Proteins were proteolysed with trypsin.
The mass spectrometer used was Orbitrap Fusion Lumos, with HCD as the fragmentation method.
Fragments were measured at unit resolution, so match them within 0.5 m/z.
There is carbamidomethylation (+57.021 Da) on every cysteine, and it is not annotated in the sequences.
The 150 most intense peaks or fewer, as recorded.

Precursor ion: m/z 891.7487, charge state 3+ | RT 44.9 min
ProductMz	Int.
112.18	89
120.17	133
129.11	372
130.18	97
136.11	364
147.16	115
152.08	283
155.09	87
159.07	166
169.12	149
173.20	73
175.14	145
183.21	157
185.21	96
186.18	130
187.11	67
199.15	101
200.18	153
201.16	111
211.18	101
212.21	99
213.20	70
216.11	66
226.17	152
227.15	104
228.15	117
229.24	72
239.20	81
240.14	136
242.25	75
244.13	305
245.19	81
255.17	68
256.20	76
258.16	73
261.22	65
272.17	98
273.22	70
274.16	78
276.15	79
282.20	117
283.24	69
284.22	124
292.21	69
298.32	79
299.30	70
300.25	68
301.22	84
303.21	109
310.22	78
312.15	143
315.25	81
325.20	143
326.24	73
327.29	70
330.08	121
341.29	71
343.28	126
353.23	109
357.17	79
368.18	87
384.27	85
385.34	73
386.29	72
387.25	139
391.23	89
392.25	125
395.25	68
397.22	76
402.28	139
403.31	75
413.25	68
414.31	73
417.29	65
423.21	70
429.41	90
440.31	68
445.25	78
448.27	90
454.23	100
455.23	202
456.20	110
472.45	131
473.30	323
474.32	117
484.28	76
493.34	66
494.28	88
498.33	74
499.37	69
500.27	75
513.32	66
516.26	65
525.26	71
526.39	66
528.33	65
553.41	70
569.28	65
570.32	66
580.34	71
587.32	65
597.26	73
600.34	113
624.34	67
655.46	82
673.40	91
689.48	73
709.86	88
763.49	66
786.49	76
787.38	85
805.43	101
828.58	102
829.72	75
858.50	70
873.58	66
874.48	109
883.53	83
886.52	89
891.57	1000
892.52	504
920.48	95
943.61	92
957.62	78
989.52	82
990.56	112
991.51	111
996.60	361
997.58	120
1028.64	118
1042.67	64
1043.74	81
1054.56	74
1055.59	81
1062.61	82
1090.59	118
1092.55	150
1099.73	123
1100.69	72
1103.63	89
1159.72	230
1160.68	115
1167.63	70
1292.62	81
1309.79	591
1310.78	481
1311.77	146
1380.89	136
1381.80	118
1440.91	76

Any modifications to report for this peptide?
No, there is none to report.

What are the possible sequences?
  YRPNNQIGFYQSITADGNWGDEK 0.99

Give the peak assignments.
- y(1)-H2O, 129.11
- immonium Y, 136.11
- immonium W, 159.07
- y(10), 1092.55
- immonium F, 120.17
- b(8)(2+), 472.45
- b(9), 1090.59
- y(1), 147.16
- y(7), 805.43
- y(8), 920.48
- b(8), 943.61
- y(4), 448.27
- b(7), 886.52
- y(3), 391.23
- y(12), 1292.62
- y(2), 276.15
- a(2), 292.21
- b(3), 417.29

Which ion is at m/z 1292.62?
The ion observed at m/z 1292.62 is y(12). It represents the last 12 residues (SITADGNWGDEK), charge 1+.

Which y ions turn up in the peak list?
y1, y2, y3, y4, y7, y8, y10 and y12.

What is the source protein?
Maltose/maltodextrin transport system permease protein MalF (malF, Q7A937), residues 228 to 250.

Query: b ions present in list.
b3, b7, b8 and b9.